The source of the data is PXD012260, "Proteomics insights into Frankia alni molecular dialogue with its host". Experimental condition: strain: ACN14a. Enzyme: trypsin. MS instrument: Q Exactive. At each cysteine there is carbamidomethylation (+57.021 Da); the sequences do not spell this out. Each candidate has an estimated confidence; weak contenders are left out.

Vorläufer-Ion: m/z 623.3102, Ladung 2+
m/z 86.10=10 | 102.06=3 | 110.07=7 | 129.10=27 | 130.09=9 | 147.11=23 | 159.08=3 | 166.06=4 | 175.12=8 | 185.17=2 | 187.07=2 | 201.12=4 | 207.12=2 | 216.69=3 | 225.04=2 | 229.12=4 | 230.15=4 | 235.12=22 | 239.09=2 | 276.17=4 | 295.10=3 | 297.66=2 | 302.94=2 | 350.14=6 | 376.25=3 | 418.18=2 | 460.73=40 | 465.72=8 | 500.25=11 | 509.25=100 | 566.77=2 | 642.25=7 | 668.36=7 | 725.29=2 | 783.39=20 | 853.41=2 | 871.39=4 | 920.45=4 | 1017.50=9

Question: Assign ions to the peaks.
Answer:
147.11  y1 +K
376.25  y3 +TK
668.36  y5 +YE
783.39  y6 +D
920.45  y7 +H
460.73  y7^2
1017.50  y8 +P
509.25  y8^2
566.77  y9^2 +D
229.12  b2 +ID
129.10  y1-H2O
130.09  y1-NH3
500.25  y8-H2O^2
201.12  a2
207.12  internal PH-CO
230.15  internal TK
235.12  internal PH
350.14  internal DPH
642.25  internal PHDYE
86.10  imm. L/I
102.06  imm. E
110.07  imm. H

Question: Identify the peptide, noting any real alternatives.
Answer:
#1 IDPHDYETKK, probability 0.99